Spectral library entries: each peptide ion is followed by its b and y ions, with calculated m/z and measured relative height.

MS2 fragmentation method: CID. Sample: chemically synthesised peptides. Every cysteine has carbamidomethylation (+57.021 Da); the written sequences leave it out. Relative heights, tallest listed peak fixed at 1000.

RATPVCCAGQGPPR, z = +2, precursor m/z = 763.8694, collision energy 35
1370.630 ... 529 y13
1352.620 ... 90 b13
1299.593 ... 300 y12
1255.567 ... 124 b12
1198.546 ... 595 y11
1158.514 ... 1000 b11
1101.493 ... 703 y10
1002.424 ... 288 y9
973.434 ... 217 b9
916.413 ... 240 b8
845.376 ... 166 b7
842.394 ... 249 y8
685.345 ... 186 b6
682.363 ... 222 y7
676.814 ... 32 b13^2
650.300 ... 31 y12^2
628.287 ... 28 b12^2
611.326 ... 206 y6
599.776 ... 124 y11^2
579.761 ... 239 b11^2
554.305 ... 63 y5
551.250 ... 31 y10^2
525.314 ... 228 b5
501.716 ... 31 y9^2
487.221 ... 23 b9^2
458.710 ... 13 b8^2
426.246 ... 216 y4
423.191 ... 12 b7^2
369.224 ... 194 y3
329.193 ... 147 b3
272.172 ... 33 y2
228.146 ... 25 b2

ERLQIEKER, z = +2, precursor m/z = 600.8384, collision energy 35
1071.627 ... 2 y8
1026.558 ... 223 b8
915.526 ... 199 y7
897.515 ... 126 b7
802.442 ... 62 y6
769.420 ... 315 b6
674.383 ... 76 y5
640.378 ... 61 b5
561.299 ... 109 y4
536.317 ... 1000 y8^2
513.783 ... 36 b8^2
458.267 ... 28 y7^2
432.257 ... 278 y3
401.725 ... 7 y6^2
399.235 ... 19 b3
385.214 ... 5 b6^2
337.695 ... 5 y5^2
320.692 ... 1 b5^2
304.162 ... 32 y2
286.151 ... 66 b2
281.153 ... 6 y4^2
175.119 ... 87 y1

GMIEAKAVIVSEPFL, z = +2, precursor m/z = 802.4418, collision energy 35
1472.782 ... 5 b14
1415.814 ... 1 y13
1325.713 ... 3 b13
1302.730 ... 10 y12
1228.661 ... 503 b12
1173.688 ... 26 y11
1102.651 ... 43 y10
1099.618 ... 238 b11
1012.586 ... 1000 b10
974.556 ... 43 y9
913.518 ... 539 b9
903.519 ... 25 y8
736.895 ... 303 b14^2
708.411 ... 53 y13^2
701.365 ... 82 b7
691.366 ... 433 y6
663.360 ... 29 b13^2
651.869 ... 18 y12^2
630.328 ... 52 b6
592.298 ... 397 y5
587.348 ... 13 y11^2
551.829 ... 6 y10^2
550.313 ... 6 b11^2
505.266 ... 104 y4
502.233 ... 41 b5
457.262 ... 9 b9^2
431.196 ... 33 b4
376.223 ... 863 y3
351.186 ... 6 b7^2
302.153 ... 10 b3
279.170 ... 65 y2

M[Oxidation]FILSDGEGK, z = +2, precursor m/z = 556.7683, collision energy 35
966.424 ... 34 b9
965.494 ... 47 y9
909.402 ... 50 b8
818.425 ... 519 y8
780.360 ... 7 b7
723.338 ... 32 b6
705.341 ... 1000 y7
608.311 ... 22 b5
592.257 ... 421 y6
521.279 ... 164 b4
505.225 ... 70 y5
483.251 ... 10 y9^2
408.195 ... 645 b3
390.198 ... 86 y4
353.174 ... 4 y7^2
333.177 ... 9 y3
295.111 ... 329 b2
253.116 ... 1 y5^2
204.134 ... 39 y2